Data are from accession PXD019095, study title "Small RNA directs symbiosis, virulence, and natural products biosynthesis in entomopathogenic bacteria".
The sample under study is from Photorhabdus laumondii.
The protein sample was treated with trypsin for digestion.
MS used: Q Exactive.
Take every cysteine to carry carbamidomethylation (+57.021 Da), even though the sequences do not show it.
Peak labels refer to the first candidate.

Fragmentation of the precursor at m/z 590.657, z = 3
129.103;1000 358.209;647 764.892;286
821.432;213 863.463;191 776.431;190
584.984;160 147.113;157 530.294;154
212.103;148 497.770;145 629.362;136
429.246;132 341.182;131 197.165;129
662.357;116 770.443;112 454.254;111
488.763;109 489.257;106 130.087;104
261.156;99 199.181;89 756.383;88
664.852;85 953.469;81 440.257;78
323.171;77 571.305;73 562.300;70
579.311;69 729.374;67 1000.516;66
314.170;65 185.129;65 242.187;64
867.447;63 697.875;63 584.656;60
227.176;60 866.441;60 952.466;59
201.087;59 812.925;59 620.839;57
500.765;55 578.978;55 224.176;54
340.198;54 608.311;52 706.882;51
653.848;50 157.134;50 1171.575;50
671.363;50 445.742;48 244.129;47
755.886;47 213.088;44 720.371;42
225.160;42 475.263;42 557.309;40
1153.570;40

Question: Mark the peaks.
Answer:
147.113  y(1) +K
261.156  y(2) +N
358.209  y(3) +P
429.246  y(4) +A
530.294  y(5) +T
629.362  y(6) +V
776.431  y(7) +F
863.463  y(8) +S
1000.516  y(9) +H
500.765  y(9)++
608.311  y(11)++ +TN
664.852  y(12)++ +L
729.374  y(13)++ +E
764.892  y(14)++ +A
821.432  y(15)++ +L
242.187  b(2) +KL
770.443  b(7)
454.254  b(8)++ +H
497.770  b(9)++ +S
571.305  b(10)++ +F
620.839  b(11)++ +V
671.363  b(12)++ +T
706.882  b(13)++ +A
129.103  y(1)-H2O
130.087  y(1)-NH3
244.129  y(2)-NH3
340.198  y(3)-H2O
341.182  y(3)-NH3
720.371  y(13)-H2O++
755.886  y(14)-H2O++
756.383  y(14)-NH3++
812.925  y(15)-NH3++
224.176  b(2)-H2O
225.160  b(2)-NH3
445.742  b(8)-NH3++
488.763  b(9)-H2O++
489.257  b(9)-NH3++
562.300  b(10)-H2O++
662.357  b(12)-H2O++
697.875  b(13)-H2O++
584.656  prec-H2O+++
584.984  prec-NH3+++
157.134  internal LA-CO
185.129  internal LA
201.087  internal AE
212.103  internal PN
314.170  internal LAE

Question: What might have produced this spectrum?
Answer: KLAELTNHSFVTAPNK
Conf.: confident

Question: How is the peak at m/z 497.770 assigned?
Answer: The peak at m/z 497.770 is the ion b(9)++, which here means the first 9 residues (KLAELTNHS), charge 2+.